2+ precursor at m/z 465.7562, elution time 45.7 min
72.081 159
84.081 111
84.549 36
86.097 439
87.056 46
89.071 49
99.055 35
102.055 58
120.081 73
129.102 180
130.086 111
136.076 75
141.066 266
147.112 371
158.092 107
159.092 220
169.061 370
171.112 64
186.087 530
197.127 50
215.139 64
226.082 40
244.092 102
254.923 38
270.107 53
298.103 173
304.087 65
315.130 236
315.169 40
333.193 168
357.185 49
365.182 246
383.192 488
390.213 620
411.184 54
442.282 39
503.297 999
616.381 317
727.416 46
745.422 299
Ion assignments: 147.112 y1 | 333.193 y2 | 390.213 y3 | 503.297 y4 | 616.381 y5 | 745.422 y6 | 186.087 b2 | 315.130 b3 | 129.102 y1-H2O | 130.086 y1-NH3 | 727.416 y6-H2O | 169.061 b2-NH3 | 298.103 b3-NH3 | 411.184 b4-NH3 | 158.092 a2 | 171.112 internal LG | 226.082 internal NE-H2O | 244.092 internal NE | 84.081 immonium K-NH3 | 86.097 immonium L/I | 87.056 immonium N | 102.055 immonium E | 159.092 immonium W
Suggested sequence: ANEILGWK
Est. probability: 99%
Formula: C43H67N11O12
Theoretical neutral mass: 929.4971 Da
Error: +0.8 ppm
Matched intensity: 76%
Bond coverage: 6 of 7

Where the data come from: The biological source of the sample is Maribacter sp. MAR_2009_72. Sample details: strain: MAR_2009_72 (DSM 29384); material: cells; medium: HaHa_100V with 0.3 g/L casamino acids; treatment: galactose; dose: 2 g/L; time: harvest at OD600 0.25. Proteolysis: trypsin. For these measurements the instrument was Q Exactive HF and fragmentation was done by HCD.